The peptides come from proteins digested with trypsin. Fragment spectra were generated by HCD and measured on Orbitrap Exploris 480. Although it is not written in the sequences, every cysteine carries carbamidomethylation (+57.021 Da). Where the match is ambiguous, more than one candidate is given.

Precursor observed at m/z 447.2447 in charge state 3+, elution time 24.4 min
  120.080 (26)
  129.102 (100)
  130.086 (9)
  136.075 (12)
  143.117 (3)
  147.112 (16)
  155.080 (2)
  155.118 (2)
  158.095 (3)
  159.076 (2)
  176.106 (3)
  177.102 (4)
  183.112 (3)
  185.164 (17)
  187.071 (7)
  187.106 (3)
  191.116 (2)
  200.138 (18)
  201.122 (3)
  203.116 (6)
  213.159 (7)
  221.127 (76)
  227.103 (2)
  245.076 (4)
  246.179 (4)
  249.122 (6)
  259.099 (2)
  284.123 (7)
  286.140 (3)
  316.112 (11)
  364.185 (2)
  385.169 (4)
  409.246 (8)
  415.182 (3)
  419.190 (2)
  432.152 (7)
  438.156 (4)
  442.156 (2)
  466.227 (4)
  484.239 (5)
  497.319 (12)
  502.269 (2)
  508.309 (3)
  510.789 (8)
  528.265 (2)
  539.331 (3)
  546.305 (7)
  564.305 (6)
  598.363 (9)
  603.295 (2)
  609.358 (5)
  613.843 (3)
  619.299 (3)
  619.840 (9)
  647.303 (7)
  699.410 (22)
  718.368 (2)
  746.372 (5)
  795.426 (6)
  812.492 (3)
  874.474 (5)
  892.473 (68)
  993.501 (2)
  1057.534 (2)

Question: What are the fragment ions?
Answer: F immonium at 120.08, y1-H2O at 129.10, y1-NH3 at 130.09, Y immonium at 136.08, y1 at 147.11, PG internal at 155.08, GE-CO internal at 159.08, TV-H2O internal at 183.11, GE internal at 187.07, AK internal at 200.14, TV internal at 201.12, a2 at 221.13, y2 at 246.18, b2 at 249.12, PGE internal at 284.12, TVY internal at 364.19, PGET internal at 385.17, y3 at 409.25, PGETV internal at 484.24, y9-NH3++ at 502.27, y4 at 508.31, y9++ at 510.79, y10++ at 546.31, y5 at 609.36, y11++ at 619.84, PGETVY internal at 647.30, y7 at 795.43, y8 at 892.47

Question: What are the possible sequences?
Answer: {"TFAKPGETVYVK": "almost certain"}

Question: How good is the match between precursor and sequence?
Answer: Theory gives m/z 447.2467; the error is then -4.5 ppm.

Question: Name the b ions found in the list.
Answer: b2.

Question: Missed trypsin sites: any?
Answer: Missed sites: 0.

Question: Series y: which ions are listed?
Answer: y1, y2, y3, y4, y5, y7, y8, y9, y10 and y11.